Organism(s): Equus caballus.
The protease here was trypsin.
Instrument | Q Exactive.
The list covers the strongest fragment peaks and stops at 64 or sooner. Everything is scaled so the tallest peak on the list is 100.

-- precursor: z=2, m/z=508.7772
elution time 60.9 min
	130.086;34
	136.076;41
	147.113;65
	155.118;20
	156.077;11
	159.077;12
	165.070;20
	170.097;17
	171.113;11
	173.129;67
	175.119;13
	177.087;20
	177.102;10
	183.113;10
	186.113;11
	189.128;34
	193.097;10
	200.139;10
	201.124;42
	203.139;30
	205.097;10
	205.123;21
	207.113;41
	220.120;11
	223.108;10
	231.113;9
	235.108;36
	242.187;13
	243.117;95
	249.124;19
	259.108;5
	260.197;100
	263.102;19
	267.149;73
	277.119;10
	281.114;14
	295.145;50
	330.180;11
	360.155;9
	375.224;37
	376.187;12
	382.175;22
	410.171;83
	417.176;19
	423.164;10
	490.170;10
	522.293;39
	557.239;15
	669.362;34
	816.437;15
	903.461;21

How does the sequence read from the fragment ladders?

Given a precursor m/z of 508.7772 and a charge of 2+, the neutral mass equals 1015.540 Da.

Reading the y ions from the C-terminus, with water plus a proton (19.018) as the start:
y1 147.113: +128.095 = K
y2 260.197: +113.084 = L/I
y3 375.224: +115.027 = D
y4 522.293: +147.069 = F
y5 669.362: +147.069 = F
y6 816.437: +147.075 = F
y7 903.461: +87.024 = S
Going from the last y ion to the whole peptide (MH+): 113.09 = L/I

Matched to LSFFFDLK, 1015.538 Da calc. Telling L from I takes more than these masses.

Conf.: 99%
Annotation: 130.09 [y1-NH3], 147.11 [y1], 173.13 [a2], 183.11 [b2-H2O], 201.12 [b2], 242.19 [y2-H2O], 260.20 [y2], 330.18 [b3-H2O], 375.22 [y3], 376.19 [int. FDL], 382.18 [int. SFF], 410.17 [int. FFD], 522.29 [y4], 557.24 [int. FFFD], 669.36 [y5], 816.44 [y6], 903.46 [y7]